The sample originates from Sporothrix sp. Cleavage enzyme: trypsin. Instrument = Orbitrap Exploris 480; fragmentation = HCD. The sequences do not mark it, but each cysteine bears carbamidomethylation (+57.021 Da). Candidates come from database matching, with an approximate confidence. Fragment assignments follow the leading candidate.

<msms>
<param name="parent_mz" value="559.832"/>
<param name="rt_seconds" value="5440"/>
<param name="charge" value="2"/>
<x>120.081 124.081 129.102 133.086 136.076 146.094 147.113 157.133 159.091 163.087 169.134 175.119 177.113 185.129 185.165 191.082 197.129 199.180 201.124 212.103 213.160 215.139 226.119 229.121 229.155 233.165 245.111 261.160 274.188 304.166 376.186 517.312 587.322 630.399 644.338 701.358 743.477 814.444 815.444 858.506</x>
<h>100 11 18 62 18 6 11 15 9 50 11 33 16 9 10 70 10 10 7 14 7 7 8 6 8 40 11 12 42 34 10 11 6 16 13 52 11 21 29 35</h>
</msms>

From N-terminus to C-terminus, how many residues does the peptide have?
Peptide length = 9 residues.

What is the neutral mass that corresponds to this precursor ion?
It is 1117.649 Da, since (m/z − 1.00728) × 2 gives that value.

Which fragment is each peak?
175.119 is y1 +R | 517.312 is y4 +TLQ | 630.399 is y5 +L | 743.477 is y6 +L | 858.506 is y7 +D | 261.160 is b2 +FL | 376.186 is b3 +D | 233.165 is a2 | 120.081 is Imm-F

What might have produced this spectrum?
FLDLLTLQR
Conf.: very strong